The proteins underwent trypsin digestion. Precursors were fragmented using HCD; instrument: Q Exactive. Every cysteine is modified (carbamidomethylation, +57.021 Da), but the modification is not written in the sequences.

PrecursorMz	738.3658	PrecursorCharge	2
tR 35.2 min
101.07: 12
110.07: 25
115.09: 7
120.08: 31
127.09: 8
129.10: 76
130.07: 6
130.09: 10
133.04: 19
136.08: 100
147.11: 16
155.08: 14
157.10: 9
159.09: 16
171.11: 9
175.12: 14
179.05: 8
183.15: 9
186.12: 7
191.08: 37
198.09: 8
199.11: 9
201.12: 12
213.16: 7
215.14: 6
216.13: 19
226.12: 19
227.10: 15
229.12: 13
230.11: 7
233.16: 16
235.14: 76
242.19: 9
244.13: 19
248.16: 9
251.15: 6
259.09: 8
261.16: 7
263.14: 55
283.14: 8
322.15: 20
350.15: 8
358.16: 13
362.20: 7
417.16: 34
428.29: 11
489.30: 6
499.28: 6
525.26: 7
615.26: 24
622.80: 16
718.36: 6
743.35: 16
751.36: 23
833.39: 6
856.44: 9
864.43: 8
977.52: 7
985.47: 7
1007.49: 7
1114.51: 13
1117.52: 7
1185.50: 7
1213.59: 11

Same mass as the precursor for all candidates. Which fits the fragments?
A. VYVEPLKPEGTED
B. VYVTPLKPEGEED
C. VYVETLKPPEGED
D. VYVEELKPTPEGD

D, which is VYVEELKPTPEGD.

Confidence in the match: 99%
Peak labels: Y immonium at 136.08 | a2 at 235.14 | b2 at 263.14 | y4 at 417.16 | y6 at 615.26 | y7 at 743.35 | y10 at 1114.51 | internal VEE at 358.16 | y11 at 1213.59 | y8 at 856.44 | b3 at 362.20 | y9 at 985.47